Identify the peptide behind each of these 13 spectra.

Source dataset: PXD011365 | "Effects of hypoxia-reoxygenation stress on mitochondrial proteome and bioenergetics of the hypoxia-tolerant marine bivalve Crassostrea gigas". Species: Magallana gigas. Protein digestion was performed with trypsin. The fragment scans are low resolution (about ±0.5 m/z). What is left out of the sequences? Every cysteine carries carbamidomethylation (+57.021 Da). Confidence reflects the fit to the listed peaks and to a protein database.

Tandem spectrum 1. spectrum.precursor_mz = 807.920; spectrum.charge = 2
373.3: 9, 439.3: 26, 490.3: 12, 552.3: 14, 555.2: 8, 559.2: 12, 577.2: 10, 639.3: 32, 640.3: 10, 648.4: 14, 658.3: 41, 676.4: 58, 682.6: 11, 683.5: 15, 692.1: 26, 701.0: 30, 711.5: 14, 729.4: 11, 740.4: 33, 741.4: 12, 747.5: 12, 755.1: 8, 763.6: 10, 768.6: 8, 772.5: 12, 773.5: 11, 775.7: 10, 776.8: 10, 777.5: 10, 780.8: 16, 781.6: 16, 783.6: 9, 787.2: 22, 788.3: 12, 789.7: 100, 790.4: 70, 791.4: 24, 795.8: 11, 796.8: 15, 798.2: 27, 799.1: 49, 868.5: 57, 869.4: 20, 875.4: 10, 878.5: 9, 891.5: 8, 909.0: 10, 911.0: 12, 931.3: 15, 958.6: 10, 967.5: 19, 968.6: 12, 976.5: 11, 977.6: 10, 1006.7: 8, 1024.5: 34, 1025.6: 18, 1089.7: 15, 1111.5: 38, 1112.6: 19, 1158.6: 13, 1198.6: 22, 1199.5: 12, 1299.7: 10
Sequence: LTTTSSGVQTSIYTR (0.99)
Labelled peaks: {"y3": 439.3, "y4": 552.3, "y5": 639.3, "y5+i": 640.3, "b7": 648.4, "y13^2": 701.0, "b8-18": 729.4, "y6": 740.4, "y6+i": 741.4, "b8": 747.5, "parent-18^2": 799.1, "y7": 868.5, "y7+i": 869.4, "b9": 875.4, "y8": 967.5, "y8+i": 968.6, "b10": 976.5, "y9": 1024.5, "y9+i": 1025.6, "y10": 1111.5, "y10+i": 1112.6, "b12-18": 1158.6, "y11": 1198.6, "y11+i": 1199.5, "y12": 1299.7}

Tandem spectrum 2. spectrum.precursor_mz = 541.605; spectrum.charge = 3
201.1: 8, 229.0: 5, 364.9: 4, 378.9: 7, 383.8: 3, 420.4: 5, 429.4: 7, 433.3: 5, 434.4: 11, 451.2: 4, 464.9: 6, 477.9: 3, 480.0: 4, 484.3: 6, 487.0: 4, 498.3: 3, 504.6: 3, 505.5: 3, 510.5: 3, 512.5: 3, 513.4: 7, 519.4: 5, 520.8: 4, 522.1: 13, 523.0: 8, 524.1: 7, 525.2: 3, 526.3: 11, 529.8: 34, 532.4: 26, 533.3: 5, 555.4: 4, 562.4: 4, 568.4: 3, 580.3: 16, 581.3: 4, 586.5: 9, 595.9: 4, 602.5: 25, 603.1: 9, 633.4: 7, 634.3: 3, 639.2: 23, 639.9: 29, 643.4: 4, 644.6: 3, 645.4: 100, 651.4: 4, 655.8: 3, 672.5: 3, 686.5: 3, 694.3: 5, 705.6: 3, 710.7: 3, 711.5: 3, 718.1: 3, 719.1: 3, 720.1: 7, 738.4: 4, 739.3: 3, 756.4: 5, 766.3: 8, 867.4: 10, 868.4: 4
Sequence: LATTAQGITDAFNDGK (0.99)
Labelled peaks: {"y4": 433.3, "y8^2": 434.4, "b11^2": 522.1, "y5": 580.3, "y5+i": 581.3, "b7": 643.4, "y6": 651.4, "b8": 756.4, "y7": 766.3, "y8": 867.4, "y8+i": 868.4}

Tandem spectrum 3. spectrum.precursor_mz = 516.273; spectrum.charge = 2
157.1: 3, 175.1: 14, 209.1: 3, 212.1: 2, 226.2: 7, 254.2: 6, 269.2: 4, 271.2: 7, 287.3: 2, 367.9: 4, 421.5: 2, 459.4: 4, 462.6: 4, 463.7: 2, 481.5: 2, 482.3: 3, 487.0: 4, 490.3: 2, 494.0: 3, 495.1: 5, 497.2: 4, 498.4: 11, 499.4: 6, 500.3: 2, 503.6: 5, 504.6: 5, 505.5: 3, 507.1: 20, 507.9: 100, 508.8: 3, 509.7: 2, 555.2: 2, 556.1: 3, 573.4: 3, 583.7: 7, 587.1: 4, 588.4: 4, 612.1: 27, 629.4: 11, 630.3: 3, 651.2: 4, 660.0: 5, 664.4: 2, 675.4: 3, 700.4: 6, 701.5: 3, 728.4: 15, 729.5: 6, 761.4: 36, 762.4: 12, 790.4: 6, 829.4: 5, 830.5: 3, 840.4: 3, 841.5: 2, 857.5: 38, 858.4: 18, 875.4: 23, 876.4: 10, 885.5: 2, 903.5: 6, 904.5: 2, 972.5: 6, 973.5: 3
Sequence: RNPGGFVER (0.99)
Labelled peaks: {"y1-18": 157.1, "y1": 175.1, "b2-17": 254.2, "b2": 271.2, "y2-17": 287.3, "b5": 482.3, "parent-18^2": 507.1, "b6": 629.4, "b6+i": 630.3, "y6": 664.4, "a7": 700.4, "b7": 728.4, "b7+i": 729.5, "y7": 761.4, "y7+i": 762.4, "a8": 829.4, "b8-17": 840.4, "b8-17+i": 841.5, "b8": 857.5, "y8": 875.4, "y8+i": 876.4}

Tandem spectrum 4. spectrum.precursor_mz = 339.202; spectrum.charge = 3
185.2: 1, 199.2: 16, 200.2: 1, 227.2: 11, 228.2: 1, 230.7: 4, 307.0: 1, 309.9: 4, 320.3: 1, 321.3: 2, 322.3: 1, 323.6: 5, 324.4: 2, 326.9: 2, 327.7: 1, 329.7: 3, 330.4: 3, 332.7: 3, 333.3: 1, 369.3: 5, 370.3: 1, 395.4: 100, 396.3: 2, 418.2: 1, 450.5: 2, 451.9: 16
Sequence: IILSEERR (0.90)
Labelled peaks: {"a2": 199.2, "b2": 227.2, "y3^2": 230.7, "y6^2": 395.4, "y7^2": 451.9}

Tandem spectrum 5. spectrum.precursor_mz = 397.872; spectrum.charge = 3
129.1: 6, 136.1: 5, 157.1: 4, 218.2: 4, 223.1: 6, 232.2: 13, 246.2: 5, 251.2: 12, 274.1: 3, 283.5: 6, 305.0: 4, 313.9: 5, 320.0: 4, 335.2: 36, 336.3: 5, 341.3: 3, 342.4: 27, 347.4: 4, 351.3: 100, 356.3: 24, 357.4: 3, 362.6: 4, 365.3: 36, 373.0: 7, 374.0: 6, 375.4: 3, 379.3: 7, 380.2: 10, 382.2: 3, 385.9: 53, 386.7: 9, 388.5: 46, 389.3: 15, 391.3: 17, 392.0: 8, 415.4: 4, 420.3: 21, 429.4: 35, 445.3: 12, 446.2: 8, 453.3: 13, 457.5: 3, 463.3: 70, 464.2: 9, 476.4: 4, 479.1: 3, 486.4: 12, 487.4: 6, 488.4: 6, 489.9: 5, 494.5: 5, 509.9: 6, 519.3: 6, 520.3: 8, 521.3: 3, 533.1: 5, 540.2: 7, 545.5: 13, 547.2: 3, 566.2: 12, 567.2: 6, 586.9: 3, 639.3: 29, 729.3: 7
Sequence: IHLDSYQSTK (0.99)
Labelled peaks: {"imm(Y)": 136.1, "y4^2": 232.2, "b2": 251.2, "y3": 335.2, "b6-18^2": 356.3, "b6^2": 365.3, "parent-18^3": 392.0, "b7-18^2": 420.3, "b7^2": 429.4, "y4-18": 445.3, "y4": 463.3, "y4+i": 464.2, "b5": 566.2, "b5+i": 567.2, "b6": 729.3}

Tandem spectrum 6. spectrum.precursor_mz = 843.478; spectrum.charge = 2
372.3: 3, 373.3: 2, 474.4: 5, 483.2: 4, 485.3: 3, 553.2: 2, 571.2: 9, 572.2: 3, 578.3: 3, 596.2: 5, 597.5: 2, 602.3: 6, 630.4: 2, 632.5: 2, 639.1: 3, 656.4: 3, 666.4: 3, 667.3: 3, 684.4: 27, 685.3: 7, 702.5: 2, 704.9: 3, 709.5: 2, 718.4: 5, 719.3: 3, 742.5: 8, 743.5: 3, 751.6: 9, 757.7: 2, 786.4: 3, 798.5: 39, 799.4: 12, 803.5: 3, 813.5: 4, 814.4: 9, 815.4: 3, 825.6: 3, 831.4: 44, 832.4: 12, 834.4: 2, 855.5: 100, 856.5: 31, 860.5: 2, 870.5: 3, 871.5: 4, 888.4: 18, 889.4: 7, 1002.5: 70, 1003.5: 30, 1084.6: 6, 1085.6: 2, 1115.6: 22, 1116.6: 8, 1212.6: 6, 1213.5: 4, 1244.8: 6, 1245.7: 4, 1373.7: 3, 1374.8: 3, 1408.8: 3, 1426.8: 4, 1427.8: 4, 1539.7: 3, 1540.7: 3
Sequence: IAQEEIFGPVQTILK (0.99)
Labelled peaks: {"y3": 373.3, "y4": 474.4, "b5-18": 553.2, "b5": 571.2, "b5+i": 572.2, "y5": 602.3, "a6": 656.4, "b6-18": 666.4, "b6-17": 667.3, "b6": 684.4, "b6+i": 685.3, "y13-18^2": 742.5, "y13^2": 751.6, "y7": 798.5, "y7+i": 799.4, "a7": 803.5, "b7-18": 813.5, "b7-17": 814.4, "b7-17+i": 815.4, "b7": 831.4, "b7+i": 832.4, "parent-18^2": 834.4, "y8": 855.5, "y8+i": 856.5, "a8": 860.5, "b8-18": 870.5, "b8-17": 871.5, "b8": 888.4, "b8+i": 889.4, "y9": 1002.5, "y9+i": 1003.5, "b10": 1084.6, "b10+i": 1085.6, "y10": 1115.6, "y10+i": 1116.6, "b11": 1212.6, "b11+i": 1213.5, "y11": 1244.8, "y11+i": 1245.7, "y12": 1373.7, "y12+i": 1374.8, "b13-18": 1408.8, "b13": 1426.8, "b13+i": 1427.8, "b14": 1539.7, "b14+i": 1540.7}

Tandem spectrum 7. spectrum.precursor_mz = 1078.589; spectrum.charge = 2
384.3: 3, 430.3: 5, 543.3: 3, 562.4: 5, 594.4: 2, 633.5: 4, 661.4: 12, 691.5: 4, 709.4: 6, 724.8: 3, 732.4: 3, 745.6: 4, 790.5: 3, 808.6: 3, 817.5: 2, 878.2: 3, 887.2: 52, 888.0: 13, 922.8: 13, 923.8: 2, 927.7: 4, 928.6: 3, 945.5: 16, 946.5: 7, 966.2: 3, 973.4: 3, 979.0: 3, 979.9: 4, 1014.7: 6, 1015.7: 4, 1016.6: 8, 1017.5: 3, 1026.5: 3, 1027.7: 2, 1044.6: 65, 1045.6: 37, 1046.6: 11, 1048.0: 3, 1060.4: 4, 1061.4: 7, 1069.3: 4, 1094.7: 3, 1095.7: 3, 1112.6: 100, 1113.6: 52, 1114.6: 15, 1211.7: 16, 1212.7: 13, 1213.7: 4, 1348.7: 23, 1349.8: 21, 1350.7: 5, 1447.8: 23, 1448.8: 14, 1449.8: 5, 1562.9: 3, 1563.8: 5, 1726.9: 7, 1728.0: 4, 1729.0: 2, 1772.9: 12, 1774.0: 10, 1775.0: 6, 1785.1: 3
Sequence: AGALAPLDVHVPAQATTLGPEK (0.99)
Labelled peaks: {"b5": 384.3, "y4": 430.3, "y5": 543.3, "b7": 594.4, "b8-18": 691.5, "b8": 709.4, "b9-18": 790.5, "b9": 808.6, "y17^2": 887.2, "y18^2": 922.8, "b10": 945.5, "b10+i": 946.5, "y19^2": 979.0, "y20^2": 1014.7, "a11": 1016.6, "b11-18": 1026.5, "b11": 1044.6, "b11+i": 1045.6, "y11-18": 1094.7, "y11-17": 1095.7, "y11": 1112.6, "y11+i": 1113.6, "y12": 1211.7, "b13": 1212.7, "b13+i": 1213.7, "y13": 1348.7, "y13+i": 1349.8, "y14": 1447.8, "y14+i": 1448.8, "y15": 1562.9, "b18": 1726.9, "b18+i": 1728.0, "y17": 1772.9, "y17+i": 1774.0}

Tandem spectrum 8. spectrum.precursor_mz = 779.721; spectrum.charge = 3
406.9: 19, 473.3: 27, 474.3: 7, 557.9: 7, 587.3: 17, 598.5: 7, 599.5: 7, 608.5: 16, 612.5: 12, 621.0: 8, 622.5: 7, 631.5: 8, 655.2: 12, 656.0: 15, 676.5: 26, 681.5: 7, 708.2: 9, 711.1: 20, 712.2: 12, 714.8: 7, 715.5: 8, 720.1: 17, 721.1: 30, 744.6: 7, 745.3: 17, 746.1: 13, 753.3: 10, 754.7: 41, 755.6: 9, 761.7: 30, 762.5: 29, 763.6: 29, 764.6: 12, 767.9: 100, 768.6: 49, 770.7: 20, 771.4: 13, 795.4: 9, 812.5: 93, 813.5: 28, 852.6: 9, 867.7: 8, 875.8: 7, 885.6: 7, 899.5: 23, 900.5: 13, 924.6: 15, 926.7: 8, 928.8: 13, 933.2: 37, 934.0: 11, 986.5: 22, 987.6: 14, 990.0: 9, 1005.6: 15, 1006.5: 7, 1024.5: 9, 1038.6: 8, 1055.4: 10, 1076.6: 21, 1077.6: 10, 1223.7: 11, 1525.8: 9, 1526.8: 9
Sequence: DVLSAIKDYAFQSSPQNPNSR (0.99)
Labelled peaks: {"y7^2": 406.9, "y4": 473.3, "y4+i": 474.3, "y10^2": 557.9, "y5": 587.3, "b6": 599.5, "b11^2": 612.5, "y11-18^2": 622.5, "y11^2": 631.5, "b12^2": 676.5, "b13-18^2": 711.1, "b13^2": 720.1, "b14-18^2": 754.7, "y7-17": 795.4, "y7": 812.5, "y7+i": 813.5, "b16^2": 875.8, "y8": 899.5, "y8+i": 900.5, "y16^2": 926.7, "b17^2": 933.2, "y9": 986.5, "y9+i": 987.6, "y18^2 or b9": 1005.6, "b19^2": 1038.6, "b10": 1076.6, "b10+i": 1077.6, "b11": 1223.7, "b14": 1525.8, "b14+i": 1526.8}

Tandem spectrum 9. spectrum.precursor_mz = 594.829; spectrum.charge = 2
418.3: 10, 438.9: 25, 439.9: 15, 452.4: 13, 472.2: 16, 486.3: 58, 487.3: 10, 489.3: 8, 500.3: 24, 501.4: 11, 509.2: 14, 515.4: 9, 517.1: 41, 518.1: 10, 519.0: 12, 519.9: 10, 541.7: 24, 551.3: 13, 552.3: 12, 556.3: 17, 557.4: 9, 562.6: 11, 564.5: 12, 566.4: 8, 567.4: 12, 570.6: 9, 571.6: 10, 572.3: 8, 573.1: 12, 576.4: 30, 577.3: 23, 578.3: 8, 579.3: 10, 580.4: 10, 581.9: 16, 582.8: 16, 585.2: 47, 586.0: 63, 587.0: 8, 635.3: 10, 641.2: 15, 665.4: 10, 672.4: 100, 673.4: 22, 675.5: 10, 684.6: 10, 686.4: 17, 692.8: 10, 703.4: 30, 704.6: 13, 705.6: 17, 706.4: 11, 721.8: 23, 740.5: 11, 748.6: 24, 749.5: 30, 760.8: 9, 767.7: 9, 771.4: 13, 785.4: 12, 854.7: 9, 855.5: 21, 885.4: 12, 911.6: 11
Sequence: VGFNVWPTLR (0.90)
Labelled peaks: {"b4": 418.3, "y4": 486.3, "y4+i": 487.3, "a5": 489.3, "b5-17": 500.3, "b5-17+i": 501.4, "b5 or y8^2": 517.1, "parent-18^2": 586.0, "y5": 672.4, "y5+i": 673.4, "b6-17": 686.4, "b6": 703.4, "y6": 771.4, "y7": 885.4}

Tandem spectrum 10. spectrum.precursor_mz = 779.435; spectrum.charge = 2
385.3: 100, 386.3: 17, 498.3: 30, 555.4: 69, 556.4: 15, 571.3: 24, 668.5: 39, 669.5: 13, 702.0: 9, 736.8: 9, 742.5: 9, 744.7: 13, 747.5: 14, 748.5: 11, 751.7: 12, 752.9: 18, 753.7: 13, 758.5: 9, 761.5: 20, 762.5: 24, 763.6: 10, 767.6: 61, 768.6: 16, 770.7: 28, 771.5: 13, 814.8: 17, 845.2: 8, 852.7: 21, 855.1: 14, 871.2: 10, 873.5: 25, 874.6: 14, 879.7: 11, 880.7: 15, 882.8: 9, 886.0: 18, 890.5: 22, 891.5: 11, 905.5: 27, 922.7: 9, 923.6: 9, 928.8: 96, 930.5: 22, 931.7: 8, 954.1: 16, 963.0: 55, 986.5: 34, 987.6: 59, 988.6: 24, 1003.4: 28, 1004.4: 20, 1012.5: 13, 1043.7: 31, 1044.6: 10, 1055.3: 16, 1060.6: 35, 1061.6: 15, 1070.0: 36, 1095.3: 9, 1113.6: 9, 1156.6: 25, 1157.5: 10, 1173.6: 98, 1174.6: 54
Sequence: DLDNLGYVLGIPIR (0.99)
Labelled peaks: {"y3": 385.3, "y3+i": 386.3, "y4": 498.3, "y5": 555.4, "y5+i": 556.4, "b5": 571.3, "y6": 668.5, "y6+i": 669.5, "y7": 767.6, "y7+i": 768.6, "parent-18^2": 770.7, "b8": 890.5, "b8+i": 891.5, "y8": 930.5, "b9-17": 986.5, "y9": 987.6, "y9+i": 988.6, "b9": 1003.4, "b9+i": 1004.4, "b10": 1060.6, "b10+i": 1061.6, "b11-17": 1156.6, "b11-17+i": 1157.5, "b11": 1173.6, "b11+i": 1174.6}

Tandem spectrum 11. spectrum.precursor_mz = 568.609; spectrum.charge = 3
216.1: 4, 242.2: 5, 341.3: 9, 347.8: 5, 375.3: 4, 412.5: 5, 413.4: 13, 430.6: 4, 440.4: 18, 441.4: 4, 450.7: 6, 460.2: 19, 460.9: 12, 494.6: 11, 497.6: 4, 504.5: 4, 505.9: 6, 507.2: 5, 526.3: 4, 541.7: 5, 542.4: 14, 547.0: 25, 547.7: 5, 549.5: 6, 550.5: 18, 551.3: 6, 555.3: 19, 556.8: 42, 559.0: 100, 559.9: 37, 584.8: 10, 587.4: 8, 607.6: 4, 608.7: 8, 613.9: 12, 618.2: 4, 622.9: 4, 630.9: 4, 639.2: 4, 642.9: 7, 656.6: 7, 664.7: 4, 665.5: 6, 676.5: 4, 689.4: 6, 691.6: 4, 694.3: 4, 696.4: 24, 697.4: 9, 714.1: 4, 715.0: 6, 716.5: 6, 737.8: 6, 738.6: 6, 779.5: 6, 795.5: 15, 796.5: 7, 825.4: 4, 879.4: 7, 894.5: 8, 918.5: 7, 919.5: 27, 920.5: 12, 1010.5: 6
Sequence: EHMQPAMYEVIVEK (0.99)
Labelled peaks: {"y3": 375.3, "b7^2": 413.4, "y7^2": 440.4, "b8^2": 494.6, "y8^2": 505.9, "b4": 526.3, "b9^2": 559.0, "y5": 587.4, "b10^2": 608.7, "b11^2": 665.5, "b6": 694.3, "b12^2": 715.0, "y6": 716.5, "b7": 825.4, "y7": 879.4, "y8": 1010.5}

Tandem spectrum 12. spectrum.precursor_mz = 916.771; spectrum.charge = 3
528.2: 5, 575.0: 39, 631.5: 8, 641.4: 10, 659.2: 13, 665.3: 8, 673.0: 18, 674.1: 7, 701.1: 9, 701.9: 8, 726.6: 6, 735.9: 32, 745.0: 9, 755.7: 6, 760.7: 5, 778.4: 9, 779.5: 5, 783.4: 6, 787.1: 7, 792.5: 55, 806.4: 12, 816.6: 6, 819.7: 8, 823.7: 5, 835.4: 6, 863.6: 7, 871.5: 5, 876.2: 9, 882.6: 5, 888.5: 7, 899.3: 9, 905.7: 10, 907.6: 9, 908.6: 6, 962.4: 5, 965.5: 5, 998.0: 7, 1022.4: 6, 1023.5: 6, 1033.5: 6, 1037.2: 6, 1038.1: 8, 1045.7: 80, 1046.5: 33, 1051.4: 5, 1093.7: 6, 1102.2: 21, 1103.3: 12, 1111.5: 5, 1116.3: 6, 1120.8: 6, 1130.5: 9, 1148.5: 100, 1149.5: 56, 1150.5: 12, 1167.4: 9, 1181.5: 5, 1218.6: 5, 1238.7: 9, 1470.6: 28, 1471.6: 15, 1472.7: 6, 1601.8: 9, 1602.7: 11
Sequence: DSITELPNQLDANVSEGGENFSVGQK (0.90)
Labelled peaks: {"b5-18": 528.2, "b6-18": 641.4, "b6": 659.2, "y6": 665.3, "y14^2": 726.6, "y16^2": 819.7, "y17^2": 876.2, "y9": 965.5, "y10": 1022.4, "b20-18^2": 1033.5, "y20^2": 1045.7, "y21^2": 1102.2, "b10": 1111.5, "b21^2": 1116.3, "y12": 1238.7}

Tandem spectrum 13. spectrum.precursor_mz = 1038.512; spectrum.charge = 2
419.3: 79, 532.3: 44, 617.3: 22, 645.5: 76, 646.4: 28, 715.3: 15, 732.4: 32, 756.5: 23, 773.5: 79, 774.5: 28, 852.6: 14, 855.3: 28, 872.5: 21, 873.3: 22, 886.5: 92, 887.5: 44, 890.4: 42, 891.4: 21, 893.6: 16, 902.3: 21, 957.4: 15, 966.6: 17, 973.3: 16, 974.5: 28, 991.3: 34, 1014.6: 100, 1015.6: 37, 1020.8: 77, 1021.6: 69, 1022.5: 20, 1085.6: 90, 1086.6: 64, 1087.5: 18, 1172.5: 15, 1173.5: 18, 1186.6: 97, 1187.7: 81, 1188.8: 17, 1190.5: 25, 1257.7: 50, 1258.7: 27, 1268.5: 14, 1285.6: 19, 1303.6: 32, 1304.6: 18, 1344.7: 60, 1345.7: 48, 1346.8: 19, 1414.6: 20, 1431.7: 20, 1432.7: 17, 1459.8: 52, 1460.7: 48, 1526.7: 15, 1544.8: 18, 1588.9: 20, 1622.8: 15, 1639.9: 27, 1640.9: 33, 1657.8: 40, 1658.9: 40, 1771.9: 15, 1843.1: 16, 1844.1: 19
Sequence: GSETNQDSATAQLQLINASK (0.99)
Labelled peaks: {"y4": 419.3, "y5": 532.3, "b6": 617.3, "y6": 645.5, "y6+i": 646.4, "b7-17": 715.3, "b7": 732.4, "y7-17": 756.5, "y7": 773.5, "y7+i": 774.5, "b9-18": 872.5, "b9-17": 873.3, "y8": 886.5, "y8+i": 887.5, "b9": 890.4, "b9+i": 891.4, "y17^2": 902.3, "y18^2": 966.6, "b10-18": 973.3, "b10": 991.3, "y9": 1014.6, "y9+i": 1015.6, "y10": 1085.6, "y10+i": 1086.6, "b12-18": 1172.5, "b12-17": 1173.5, "y11": 1186.6, "y11+i": 1187.7, "b12": 1190.5, "y12": 1257.7, "y12+i": 1258.7, "b13-18": 1285.6, "b13": 1303.6, "b13+i": 1304.6, "y13": 1344.7, "y13+i": 1345.7, "b14-17": 1414.6, "b14": 1431.7, "b14+i": 1432.7, "y14": 1459.8, "y14+i": 1460.7, "b15-18": 1526.7, "b15": 1544.8, "b16-18": 1639.9, "b16": 1657.8, "b16+i": 1658.9, "b17": 1771.9}